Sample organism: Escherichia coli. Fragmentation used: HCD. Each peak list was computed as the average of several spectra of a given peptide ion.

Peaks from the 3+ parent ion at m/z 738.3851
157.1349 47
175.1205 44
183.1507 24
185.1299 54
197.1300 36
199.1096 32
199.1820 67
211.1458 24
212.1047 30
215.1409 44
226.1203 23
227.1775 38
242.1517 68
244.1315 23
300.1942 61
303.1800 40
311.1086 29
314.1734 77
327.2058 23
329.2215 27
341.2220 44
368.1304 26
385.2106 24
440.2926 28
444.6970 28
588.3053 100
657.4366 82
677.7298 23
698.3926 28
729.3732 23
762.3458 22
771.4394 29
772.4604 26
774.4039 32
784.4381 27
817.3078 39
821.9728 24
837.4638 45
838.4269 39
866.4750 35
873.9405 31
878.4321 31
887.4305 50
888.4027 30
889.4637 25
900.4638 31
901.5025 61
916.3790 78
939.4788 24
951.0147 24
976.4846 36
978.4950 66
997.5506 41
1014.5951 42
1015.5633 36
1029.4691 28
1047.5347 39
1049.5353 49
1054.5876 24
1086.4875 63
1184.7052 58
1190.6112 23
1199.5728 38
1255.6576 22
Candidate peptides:
1. SDDNRNN[Deamidated]VIGLLEDPKSVVK (prob. 40%)
2. SDDNRN[Deamidated]NVIGLLEDPKSVVK (prob. 25%)
3. SDDN[Deamidated]RNNVIGLLEDPKSVVK (prob. 25%)
Same sequence; the site is what is uncertain.
From protein: Tryptophan--tRNA ligase (trpS, P00954)
Protein positions: 199-218
Fragment ions under the best match: y6++ at 329.2215, int(N[Deamidated]VIG) at 385.2106, y6 at 657.4366, y7 at 772.4604, b7 at 817.3078, y8 at 901.5025, b8 at 916.3790, y9-NH3 at 997.5506, y9 at 1014.5951, b9 at 1029.4691, b10 at 1086.4875, y11 at 1184.7052, b11 at 1199.5728